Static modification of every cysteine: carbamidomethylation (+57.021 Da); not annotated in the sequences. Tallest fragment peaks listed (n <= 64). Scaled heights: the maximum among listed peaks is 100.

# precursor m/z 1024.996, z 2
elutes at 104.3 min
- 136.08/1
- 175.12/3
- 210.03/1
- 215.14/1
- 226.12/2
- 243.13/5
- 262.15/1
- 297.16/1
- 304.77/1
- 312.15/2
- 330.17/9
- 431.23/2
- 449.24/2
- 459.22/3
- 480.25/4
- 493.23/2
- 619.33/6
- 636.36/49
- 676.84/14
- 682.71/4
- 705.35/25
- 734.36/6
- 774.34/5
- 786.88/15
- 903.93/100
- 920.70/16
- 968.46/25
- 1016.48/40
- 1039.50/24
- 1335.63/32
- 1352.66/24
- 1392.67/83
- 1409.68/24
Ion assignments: 175.12 [y1+], 262.15 [y2+], 636.36 [y5+], 1352.66 [y12+], 676.84 [y12++], 1409.68 [y13+], 705.35 [y13++], 786.88 [y14++], 903.93 [y16++], 968.46 [y17++], 243.13 [b2+], 330.17 [b3+], 619.33 [y5-NH3+], 734.36 [y6-NH3+], 1039.50 [y9-NH3+], 1335.63 [y12-NH3+], 1392.67 [y13-NH3+], 312.15 [b3-H2O+], 459.22 [b4-H2O+], 215.14 [a2+], 1016.48 [precursor-NH3++], 226.12 [internal-PQ], 297.16 [internal-PQA], 136.08 [Imm-Y]
Peptide: LESFYGPQAAAYDAFRSR
Assignment confidence: 0.99
Elemental formula: C93H133N25O28
Calculated mass: 2047.9752 Da
Bond coverage: 9 of 17
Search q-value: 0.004
Protein: Betaine lipid synthase (BTA1, Q6DN05)
Residues: 51-68
Protein's organism: Chlamydomonas reinhardtii

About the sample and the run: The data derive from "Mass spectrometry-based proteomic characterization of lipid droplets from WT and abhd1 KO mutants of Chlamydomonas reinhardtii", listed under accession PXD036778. Taxonomy: Chlamydomonas reinhardtii. Proteins were proteolysed with trypsin. Analysis was carried out on Q Exactive HF.